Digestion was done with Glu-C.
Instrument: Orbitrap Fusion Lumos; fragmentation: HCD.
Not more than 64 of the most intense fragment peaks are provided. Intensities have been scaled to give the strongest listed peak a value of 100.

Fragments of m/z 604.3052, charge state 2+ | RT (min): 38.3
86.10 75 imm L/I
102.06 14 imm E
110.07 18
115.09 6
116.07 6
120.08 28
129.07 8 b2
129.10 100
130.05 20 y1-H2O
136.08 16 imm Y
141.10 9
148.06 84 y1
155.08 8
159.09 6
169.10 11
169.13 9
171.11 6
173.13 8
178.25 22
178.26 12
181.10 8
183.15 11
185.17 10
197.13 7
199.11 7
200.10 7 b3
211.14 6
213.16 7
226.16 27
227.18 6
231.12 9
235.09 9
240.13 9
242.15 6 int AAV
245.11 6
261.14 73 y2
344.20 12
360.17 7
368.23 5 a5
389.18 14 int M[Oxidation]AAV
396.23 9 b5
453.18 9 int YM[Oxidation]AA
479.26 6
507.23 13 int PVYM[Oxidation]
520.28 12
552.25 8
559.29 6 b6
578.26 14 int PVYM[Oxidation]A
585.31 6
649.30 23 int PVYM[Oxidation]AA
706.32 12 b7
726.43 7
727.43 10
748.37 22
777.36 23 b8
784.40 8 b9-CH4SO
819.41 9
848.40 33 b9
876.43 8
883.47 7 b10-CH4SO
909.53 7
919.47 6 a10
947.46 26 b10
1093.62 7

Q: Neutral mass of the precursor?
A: From (m/z − 1.00728) × 2 we get 1206.596 Da.

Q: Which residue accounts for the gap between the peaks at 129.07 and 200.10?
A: The spacing comes out at 71.03. That corresponds to alanine (A), residue mass 71.04.

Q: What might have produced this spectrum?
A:
- AGAPVYM[Oxidation]AAVLE [firm, 99%]

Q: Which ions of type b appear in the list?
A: b2, b3, b5, b6, b7, b8, b9 and b10.

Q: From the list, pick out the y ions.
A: y1 and y2.